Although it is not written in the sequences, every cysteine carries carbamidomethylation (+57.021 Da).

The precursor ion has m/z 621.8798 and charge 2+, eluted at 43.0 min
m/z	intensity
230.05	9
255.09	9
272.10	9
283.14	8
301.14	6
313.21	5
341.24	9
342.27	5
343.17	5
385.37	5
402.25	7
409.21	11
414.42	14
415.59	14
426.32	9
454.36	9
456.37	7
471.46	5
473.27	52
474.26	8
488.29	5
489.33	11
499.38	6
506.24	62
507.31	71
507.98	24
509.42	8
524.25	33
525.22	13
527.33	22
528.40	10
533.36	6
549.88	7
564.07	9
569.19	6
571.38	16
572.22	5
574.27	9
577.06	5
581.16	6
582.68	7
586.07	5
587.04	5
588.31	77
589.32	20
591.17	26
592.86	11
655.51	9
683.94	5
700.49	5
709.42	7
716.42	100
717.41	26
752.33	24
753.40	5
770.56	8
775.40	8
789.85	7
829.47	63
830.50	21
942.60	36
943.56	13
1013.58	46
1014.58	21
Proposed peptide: TKALLKDLNAR - secure, 99%
Mods: none; Elemental formula: C54H99N17O16; Calculated monoisotopic mass: 1241.7456 Da; Explained intensity: 60%; Bonds covered: 7 of 10; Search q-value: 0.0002; Protein: Sulfate adenylyltransferase (sua1, P78937); Protein positions: 2-12; Taxon: Schizosaccharomyces pombe; Neutral mass: 1241.745 Da; Stretches of unproven order: L8-R11
Fragment matches:
- 230.05: b2
- 283.14: b3-18
- 301.14: b3
- 343.17: y3-17
- 473.27: y4
- 474.26: y4+i
- 507.31: y9(2+)
- 509.42: b5-18
- 527.33: b5
- 528.40: b5+i
- 571.38: y10(2+)
- 588.31: y5
- 589.32: y5+i
- 655.51: b6
- 716.42: y6
- 717.41: y6+i
- 770.56: b7
- 829.47: y7
- 830.50: y7+i
- 942.60: y8
- 943.56: y8+i
- 1013.58: y9
- 1014.58: y9+i

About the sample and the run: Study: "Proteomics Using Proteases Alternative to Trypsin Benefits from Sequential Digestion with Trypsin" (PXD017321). The specimen is from Schizosaccharomyces pombe OY26. Experimental condition: strain: oy26; material: whole cell lysate; extract: in-gel digest with AspN. Protein digestion was performed with Asp-N. The fragmentation method was CID, and the measurements were made on LTQ Orbitrap Elite. Fragment tolerance: 0.5 m/z.